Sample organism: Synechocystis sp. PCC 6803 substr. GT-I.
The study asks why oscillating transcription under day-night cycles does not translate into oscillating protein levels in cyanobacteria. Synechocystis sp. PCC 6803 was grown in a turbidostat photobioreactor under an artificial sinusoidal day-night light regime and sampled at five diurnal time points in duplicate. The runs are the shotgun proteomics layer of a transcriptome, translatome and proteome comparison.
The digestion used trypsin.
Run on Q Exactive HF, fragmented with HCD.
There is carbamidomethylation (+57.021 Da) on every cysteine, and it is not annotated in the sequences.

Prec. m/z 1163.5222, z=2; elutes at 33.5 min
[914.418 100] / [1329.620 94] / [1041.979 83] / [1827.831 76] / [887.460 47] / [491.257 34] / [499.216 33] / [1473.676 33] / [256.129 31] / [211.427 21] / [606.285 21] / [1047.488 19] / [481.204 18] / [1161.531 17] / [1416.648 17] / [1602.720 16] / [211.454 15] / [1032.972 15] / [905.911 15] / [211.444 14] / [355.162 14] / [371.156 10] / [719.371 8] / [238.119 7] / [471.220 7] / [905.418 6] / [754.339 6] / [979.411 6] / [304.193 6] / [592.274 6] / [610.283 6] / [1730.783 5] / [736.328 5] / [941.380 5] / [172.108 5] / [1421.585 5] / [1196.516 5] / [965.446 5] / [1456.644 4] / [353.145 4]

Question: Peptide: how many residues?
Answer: It has 24 residues.

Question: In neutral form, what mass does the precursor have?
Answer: 2325.030 Da = 2 × (m/z − 1.00728).

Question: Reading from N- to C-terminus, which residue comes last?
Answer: Arginine (R).

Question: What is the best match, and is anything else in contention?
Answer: DGAPGTPGAEGSPANCPALDTSQR
ID confidence: almost certain, 99%

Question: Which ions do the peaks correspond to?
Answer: y4 at 491.257; y5 at 606.285; y6 at 719.371; y8 at 887.460; y9 at 1047.488; y10 at 1161.531; y12 at 1329.620; y13 at 1416.648; y14 at 1473.676; y15 at 1602.720; y17 at 1730.783; y18 at 1827.831; y18++ at 914.418; y21++ at 1041.979; b6 at 499.216; y14-NH3 at 1456.644; y18-H2O++ at 905.418; y18-NH3++ at 905.911; y21-H2O++ at 1032.972; b6-H2O at 481.204; b12-H2O at 979.411; b16-H2O at 1421.585; a6 at 471.220; int PGT-H2O at 238.119; int PGT at 256.129; int PGAE at 355.162; int EGSP at 371.156

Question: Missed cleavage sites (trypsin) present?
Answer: It has none.